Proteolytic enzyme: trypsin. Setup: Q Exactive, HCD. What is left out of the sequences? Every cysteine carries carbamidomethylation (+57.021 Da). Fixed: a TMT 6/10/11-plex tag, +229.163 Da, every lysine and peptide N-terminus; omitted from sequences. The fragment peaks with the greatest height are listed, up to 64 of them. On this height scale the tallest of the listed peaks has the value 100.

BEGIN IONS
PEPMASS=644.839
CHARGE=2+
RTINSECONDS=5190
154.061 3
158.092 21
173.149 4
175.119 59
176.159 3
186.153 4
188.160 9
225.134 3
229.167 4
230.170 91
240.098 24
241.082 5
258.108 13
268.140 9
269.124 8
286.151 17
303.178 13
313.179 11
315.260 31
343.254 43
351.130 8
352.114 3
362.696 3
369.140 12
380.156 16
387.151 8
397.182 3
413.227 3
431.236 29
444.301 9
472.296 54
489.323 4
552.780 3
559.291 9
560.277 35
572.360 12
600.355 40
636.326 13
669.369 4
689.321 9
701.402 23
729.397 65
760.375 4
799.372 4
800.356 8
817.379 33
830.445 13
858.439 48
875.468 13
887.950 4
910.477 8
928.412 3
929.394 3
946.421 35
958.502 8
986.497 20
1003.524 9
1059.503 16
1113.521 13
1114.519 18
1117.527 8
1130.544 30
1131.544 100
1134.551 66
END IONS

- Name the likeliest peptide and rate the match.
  {"LEQEEQQR": "99%"}

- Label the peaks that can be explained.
  158.092: y1-NH3, 175.119: y1, 230.170: tag ion, 240.098: int EQ-H2O, 258.108: int EQ, 286.151: y2-NH3, 303.178: y2, 315.260: a1, 343.254: b1, 369.140: int EQE-H2O, 387.151: int EQE, 413.227: y3-H2O, 431.236: y3, 444.301: a2, 472.296: b2, 560.277: y4, 572.360: a3, 600.355: b3, 636.326: precursor-NH3(2+), 689.321: y5, 701.402: a4, 729.397: b4, 799.372: y6-H2O, 800.356: y6-NH3, 817.379: y6, 830.445: a5, 858.439: b5, 928.412: y7-H2O, 929.394: y7-NH3, 946.421: y7, 958.502: a6, 986.497: b6

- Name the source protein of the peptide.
  Mitochondrial import inner membrane translocase subunit TIM50 (TIMM50, Q3ZCQ8), residues 318 to 325.

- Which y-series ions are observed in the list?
  y1, y2, y3, y4, y5, y6 and y7.